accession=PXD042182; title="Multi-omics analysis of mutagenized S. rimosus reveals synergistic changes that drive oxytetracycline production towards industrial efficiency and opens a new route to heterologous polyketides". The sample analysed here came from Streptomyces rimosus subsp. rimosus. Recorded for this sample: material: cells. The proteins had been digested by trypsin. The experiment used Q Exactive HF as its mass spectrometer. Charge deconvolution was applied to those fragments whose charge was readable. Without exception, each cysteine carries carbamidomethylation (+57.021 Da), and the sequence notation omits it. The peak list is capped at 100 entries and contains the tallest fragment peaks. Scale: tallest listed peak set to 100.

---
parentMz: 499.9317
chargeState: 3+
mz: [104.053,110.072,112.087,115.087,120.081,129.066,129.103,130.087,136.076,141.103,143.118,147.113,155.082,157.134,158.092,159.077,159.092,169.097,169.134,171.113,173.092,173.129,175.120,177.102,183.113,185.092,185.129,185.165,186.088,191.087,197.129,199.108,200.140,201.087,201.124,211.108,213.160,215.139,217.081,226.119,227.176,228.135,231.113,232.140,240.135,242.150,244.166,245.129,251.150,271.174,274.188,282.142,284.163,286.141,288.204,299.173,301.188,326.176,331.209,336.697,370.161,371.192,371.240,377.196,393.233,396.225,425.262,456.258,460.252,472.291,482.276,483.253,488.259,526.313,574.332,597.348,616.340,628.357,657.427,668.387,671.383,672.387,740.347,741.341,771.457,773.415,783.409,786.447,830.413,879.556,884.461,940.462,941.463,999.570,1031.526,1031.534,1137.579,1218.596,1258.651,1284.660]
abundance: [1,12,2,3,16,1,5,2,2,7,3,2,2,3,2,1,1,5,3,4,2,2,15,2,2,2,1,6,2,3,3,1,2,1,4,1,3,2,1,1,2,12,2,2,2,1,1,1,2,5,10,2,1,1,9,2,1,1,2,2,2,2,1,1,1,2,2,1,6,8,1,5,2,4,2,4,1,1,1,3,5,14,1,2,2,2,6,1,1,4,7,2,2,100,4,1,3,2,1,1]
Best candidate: APAGGLFTDAATHLR
ID confidence: very strong
Modifications: none | Calculated monoisotopic mass: 1496.7736 Da | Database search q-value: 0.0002 | From protein: Nucleic acid/nucleotide deaminase of polymorphic system toxin (SRIMR7_10590, A0ABY3YZ05) | Position in protein: 303-317 | Species: Streptomyces rimosus | Order not fixed by the main ion series: A1-P2, G4-L6
Marked peaks: imm(H) = 110.072 | imm(R-NH3) = 112.087 | imm(F) = 120.081 | a2 = 141.103 | y1-NH3 = 158.092 | b2 = 169.097 | y1 = 175.120 | int AGG = 186.088 | int PAG = 226.119 | int GGL = 228.135 | b3 = 240.135 | y2-NH3 = 271.174 | y2 = 288.204 | y5++ = 299.173 | int PAGGL = 396.225 | y3 = 425.262 | y4 = 526.313 | y5 = 597.348 | y6 = 668.387 | y7 = 783.409 | b9 = 830.413 | y8 = 884.461 | y9 = 1031.526 | y12 = 1258.651